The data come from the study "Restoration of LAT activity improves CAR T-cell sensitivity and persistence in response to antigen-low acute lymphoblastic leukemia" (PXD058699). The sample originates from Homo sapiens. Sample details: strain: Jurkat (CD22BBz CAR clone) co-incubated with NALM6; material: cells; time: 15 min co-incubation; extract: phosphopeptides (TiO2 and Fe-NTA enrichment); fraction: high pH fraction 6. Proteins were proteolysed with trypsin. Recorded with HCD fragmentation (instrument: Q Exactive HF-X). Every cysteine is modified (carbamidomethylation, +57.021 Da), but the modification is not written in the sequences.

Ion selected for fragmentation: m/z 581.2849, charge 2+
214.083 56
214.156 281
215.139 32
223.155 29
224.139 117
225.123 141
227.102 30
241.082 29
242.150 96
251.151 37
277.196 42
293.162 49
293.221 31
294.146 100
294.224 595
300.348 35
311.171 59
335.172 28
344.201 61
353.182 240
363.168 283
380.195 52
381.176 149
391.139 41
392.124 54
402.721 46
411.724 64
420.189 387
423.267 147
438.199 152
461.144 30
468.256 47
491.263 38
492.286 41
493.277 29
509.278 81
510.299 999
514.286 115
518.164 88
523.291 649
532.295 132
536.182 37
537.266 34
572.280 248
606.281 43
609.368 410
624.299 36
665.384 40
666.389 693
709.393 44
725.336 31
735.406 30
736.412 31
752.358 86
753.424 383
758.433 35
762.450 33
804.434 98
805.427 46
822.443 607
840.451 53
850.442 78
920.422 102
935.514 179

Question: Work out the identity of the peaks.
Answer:
y2+ +IR(+6)	294.224
y3+ +E	423.267
y4+ +S	510.299
y5+ +V	609.368
y6+ +G	666.389
y7+ +S	753.424
y8+ +S(ph)	920.422
b2+ +QL	242.150
y2-NH3+	277.196
y4-H2O+	492.286
y4-NH3+	493.277
y7-H2O+	735.406
y8-H3PO4+	822.443
y8-H3PO4++	411.724
b2-H2O+	224.139
b2-NH3+	225.123
b3-H3PO4+	311.171
b3-H2O+	391.139
b3-NH3+	392.124
b5-NH3+	536.182
a2+	214.156
parent-H3PO4++	532.295
parent-H2O++	572.280

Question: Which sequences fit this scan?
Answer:
- QLS(ph)SGVSEIR(+6) [0.99]

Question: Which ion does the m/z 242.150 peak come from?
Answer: The ion b2+ accounts for m/z 242.150: the first 2 residues (QL), charge 1+.

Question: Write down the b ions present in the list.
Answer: b2.